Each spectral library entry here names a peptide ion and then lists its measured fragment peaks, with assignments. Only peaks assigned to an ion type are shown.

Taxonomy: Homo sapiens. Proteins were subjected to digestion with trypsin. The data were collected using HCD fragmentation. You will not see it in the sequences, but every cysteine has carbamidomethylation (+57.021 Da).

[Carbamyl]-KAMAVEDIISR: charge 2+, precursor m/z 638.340
104.053	87	M immonium
112.088	94	R-NH3 immonium
172.108	84	b1
175.119	786	y1
225.135	201	b2-H2O
226.118	263	b2-NH3
243.144	292	b2
245.125	89	y2-NH3
262.151	168	y2
274.120	185	int AMA
375.235	201	y3
488.318	676	y4
603.344	247	y5
629.827	166	parent-NH3 2+
732.387	828	y6
831.456	764	y7
902.494	999	y8
1033.539	620	y9
1104.567	551	y10
Confidence in the match: 99%

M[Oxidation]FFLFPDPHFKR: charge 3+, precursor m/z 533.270
110.072	383	H immonium
120.081	999	F immonium
175.119	357	y1
185.092	60	int PD-CO
213.087	115	int PD
231.113	86	b2-CH4SO
233.165	264	int FL-CO
235.119	247	int PH
261.159	112	int FL
267.116	222	a2
285.134	46	int HF
294.174	350	y4 2+
295.110	146	b2
295.144	47	int FF
303.213	65	y2
342.701	475	y5 2+
378.182	111	b3-CH4SO
442.181	186	b3
448.738	75	y7 2+
450.282	328	y3
587.342	178	y4
684.394	562	y5
896.475	80	y7
Confidence in the match: 99%

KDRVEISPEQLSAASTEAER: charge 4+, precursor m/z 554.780
101.071	347	Q immonium
102.055	381	E immonium
158.092	178	y1-NH3
175.119	999	y1
226.118	260	b2-H2O
227.102	266	b2-NH3
375.197	223	y3
527.781	305	b9 2+
583.297	163	b10-NH3 2+
591.807	337	b10 2+
605.286	195	y5
692.318	411	y6
763.356	309	y7
810.447	169	b7-H2O
828.457	210	b7
834.393	215	y8
921.415	181	y9
Confidence in the match: 90%